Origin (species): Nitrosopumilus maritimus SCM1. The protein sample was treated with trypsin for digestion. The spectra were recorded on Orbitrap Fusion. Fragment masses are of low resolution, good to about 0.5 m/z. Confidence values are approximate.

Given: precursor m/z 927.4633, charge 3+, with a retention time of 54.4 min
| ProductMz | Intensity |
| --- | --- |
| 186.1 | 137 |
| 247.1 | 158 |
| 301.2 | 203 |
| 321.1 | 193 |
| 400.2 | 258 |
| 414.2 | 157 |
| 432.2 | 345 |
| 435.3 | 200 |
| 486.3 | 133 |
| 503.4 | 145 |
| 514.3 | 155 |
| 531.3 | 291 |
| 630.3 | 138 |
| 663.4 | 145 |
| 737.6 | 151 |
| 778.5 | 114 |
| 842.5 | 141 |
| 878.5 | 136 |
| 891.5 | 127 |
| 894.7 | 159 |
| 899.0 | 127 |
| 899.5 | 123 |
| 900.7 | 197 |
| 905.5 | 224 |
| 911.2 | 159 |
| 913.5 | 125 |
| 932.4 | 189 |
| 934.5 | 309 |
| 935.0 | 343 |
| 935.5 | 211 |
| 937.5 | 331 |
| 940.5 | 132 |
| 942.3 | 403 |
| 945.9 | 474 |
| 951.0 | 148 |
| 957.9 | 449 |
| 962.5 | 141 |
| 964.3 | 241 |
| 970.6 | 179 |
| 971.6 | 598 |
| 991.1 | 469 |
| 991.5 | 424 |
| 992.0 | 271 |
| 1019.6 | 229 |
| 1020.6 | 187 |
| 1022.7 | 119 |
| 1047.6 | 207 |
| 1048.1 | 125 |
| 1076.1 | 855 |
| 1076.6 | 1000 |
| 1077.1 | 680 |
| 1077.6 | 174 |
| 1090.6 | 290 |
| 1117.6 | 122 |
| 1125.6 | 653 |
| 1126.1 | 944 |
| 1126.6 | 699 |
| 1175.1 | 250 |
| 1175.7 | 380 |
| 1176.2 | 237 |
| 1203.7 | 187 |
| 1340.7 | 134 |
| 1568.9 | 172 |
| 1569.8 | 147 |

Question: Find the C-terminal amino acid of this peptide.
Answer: Lysine, K.

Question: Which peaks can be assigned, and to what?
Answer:
- 435.3: y4
- 663.4: y6 +ID
- 778.5: y7 +D
- 891.5: y8 +L
- 962.5: y9 +A
- 1019.6: y10 +G
- 1090.6: y11 +A
- 1203.7: y12 +L
- 1340.7: y13 +H
- 1568.9: y15 +PM
- 899.0: y17++ +NN
- 934.5: y18++ +A
- 991.1: y19++ +I
- 1047.6: y20++ +I
- 1076.1: y21++ +G
- 1125.6: y22++ +V
- 1175.1: y23++ +V
- 247.1: b2 +MD
- 432.2: b4 +GQ
- 531.3: b5 +V
- 630.3: b6 +V
- 913.5: b9 +GII
- 945.9: b19++
- 414.2: b4-H2O
- 514.3: b5-NH3
- 1020.6: y10 13C
- 1569.8: y15 13C

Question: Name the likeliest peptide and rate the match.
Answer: MDGQVVGIIANNPMHLAGALDIDSSNK
Reliability: 99%
Competing matches: -

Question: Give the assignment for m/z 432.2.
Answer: The peak at m/z 432.2 is the ion b4, which here means the first 4 residues (MDGQ), charge 1+.

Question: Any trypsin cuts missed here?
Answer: No site was missed.